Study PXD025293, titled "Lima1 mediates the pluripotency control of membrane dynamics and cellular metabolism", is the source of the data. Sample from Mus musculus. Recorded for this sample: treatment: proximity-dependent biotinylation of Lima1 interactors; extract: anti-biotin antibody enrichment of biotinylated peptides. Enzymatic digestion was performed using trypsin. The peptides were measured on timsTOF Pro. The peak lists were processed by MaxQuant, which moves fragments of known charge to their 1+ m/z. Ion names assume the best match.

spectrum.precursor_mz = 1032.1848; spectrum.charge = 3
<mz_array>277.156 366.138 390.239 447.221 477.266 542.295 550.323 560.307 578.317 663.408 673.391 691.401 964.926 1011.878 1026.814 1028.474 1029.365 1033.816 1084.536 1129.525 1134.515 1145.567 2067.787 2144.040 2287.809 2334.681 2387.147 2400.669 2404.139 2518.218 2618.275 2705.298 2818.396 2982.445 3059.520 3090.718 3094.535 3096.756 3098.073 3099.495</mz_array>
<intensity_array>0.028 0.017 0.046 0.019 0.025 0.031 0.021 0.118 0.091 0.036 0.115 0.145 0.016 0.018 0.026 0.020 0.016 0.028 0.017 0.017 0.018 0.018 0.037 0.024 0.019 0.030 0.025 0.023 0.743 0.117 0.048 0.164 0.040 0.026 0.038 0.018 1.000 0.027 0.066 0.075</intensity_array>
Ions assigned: 3094.54 precursor, 2404.14 y20, 2705.30 y23, 691.40 b6, 560.31 b5-H2O, 673.39 b6-H2O, 578.32 b5, 2618.28 y22, 390.24 b3, 2818.40 y24, 663.41 a6, 277.16 b2, 2387.15 y20-NH3, 477.27 b4, 2144.04 y18, 550.32 a5
Match: IYISTLPYTQNIQIC[Carbamidomethyl]HIEGSQHHVDK [0.60]
Observed mass: 3093.533 Da